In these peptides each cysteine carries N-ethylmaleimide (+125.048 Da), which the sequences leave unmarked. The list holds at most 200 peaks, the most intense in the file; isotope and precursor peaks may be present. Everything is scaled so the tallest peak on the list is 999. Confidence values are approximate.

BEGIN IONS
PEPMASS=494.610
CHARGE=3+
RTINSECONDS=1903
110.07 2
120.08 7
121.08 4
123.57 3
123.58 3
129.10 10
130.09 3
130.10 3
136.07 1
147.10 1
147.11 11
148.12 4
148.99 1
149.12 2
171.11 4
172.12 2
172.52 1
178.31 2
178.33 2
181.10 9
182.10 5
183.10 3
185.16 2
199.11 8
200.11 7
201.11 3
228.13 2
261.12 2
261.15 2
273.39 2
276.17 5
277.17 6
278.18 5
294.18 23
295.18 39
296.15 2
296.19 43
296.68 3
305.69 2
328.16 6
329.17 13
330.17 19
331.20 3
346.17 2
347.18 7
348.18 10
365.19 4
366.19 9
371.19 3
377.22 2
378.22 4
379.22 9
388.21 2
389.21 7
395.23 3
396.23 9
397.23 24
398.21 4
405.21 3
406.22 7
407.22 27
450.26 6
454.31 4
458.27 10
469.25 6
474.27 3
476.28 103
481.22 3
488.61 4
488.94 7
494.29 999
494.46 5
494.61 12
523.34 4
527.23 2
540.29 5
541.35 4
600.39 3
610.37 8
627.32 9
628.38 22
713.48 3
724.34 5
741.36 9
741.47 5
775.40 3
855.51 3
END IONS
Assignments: {"628.38": "b6", "494.61": "precursor+++", "147.11": "y1", "129.10": "y1-H2O", "627.32": "y6", "741.36": "y7", "610.37": "b6-H2O", "488.94": "precursor-NH3+++", "469.25": "y4", "741.47": "b7", "724.34": "y7-NH3", "540.29": "y5", "454.31": "b4", "398.21": "y3", "541.35": "b5", "488.61": "precursor-H2O+++", "523.34": "b5-H2O", "855.51": "b8", "130.10": "y1-H2O 13C", "130.09": "y1-NH3", "371.19": "y7++", "110.07": "immonium H", "261.15": "y2", "305.69": "b6-H2O++"}
Peptide call: RLALSSLNSAAHNK
Confidence in the match: secure, 99%
Modified residues: none
Molecular formula: C62H108N22O20
Matched intensity: 9%
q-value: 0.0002
Precursor neutral mass: 1480.808 Da
Order taken from the database: R1-L4

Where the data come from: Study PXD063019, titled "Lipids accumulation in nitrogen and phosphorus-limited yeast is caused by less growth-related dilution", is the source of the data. Species in the dataset: Yarrowia lipolytica and Rhodotorula toruloides. The sample: strain: IFO0880; material: cells; method: label-free data-dependent acquisition, Orbitrap Fusion Lumos. The proteins had been digested by trypsin. Method used for fragmentation: HCD.